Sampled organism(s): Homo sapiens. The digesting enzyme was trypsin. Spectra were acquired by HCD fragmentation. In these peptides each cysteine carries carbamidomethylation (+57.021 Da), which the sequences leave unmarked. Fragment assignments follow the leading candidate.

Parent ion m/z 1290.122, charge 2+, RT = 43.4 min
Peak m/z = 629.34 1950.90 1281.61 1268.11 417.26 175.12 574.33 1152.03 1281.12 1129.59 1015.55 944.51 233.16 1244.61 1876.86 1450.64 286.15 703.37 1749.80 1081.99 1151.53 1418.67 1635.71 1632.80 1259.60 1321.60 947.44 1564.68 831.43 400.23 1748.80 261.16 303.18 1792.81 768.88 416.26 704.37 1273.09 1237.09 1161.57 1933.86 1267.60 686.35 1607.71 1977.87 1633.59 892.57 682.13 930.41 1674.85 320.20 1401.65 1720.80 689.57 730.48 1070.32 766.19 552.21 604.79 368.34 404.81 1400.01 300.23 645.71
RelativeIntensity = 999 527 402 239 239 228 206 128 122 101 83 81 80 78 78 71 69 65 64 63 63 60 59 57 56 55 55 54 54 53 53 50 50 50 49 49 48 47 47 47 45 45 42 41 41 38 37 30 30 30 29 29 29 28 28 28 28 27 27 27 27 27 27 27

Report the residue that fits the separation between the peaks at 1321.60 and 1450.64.
The spacing comes out at 129.04. That corresponds to glutamate (E), residue mass 129.04.

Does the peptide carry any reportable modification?
Modifications to report: none.

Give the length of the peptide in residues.
Number of residues: 22.

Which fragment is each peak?
175.12  y(1)
303.18  y(2)
416.26  y(3)
574.33  y(5)
703.37  y(6)
831.43  y(7)
944.51  y(8)
1015.55  y(9)
1129.59  y(10)
1418.67  y(12)
1632.80  y(14)
1792.81  y(15)
1950.90  y(17)
1081.99  y(19)^2
261.16  b(2)
417.26  b(3)
629.34  b(5)
686.35  b(6)
947.44  b(8)
1161.57  b(10)
1321.60  b(11)
1450.64  b(12)
1564.68  b(13)
1635.71  b(14)
1748.80  b(15)
1876.86  b(16)
286.15  y(2)-NH3
1401.65  y(12)-NH3
1933.86  y(17)-NH3
1151.53  y(20)-NH3^2
400.23  b(3)-NH3
930.41  b(8)-NH3
233.16  a(2)
1281.12  prec-H2O^2
1281.61  prec-NH3^2
1152.03  y(20)-NH3^2 iso1
1749.80  b(15) iso1

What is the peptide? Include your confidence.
{"FLRPDGTCTLCENALQEGTLQR": "99%"}

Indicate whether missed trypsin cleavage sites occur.
Zero missed sites.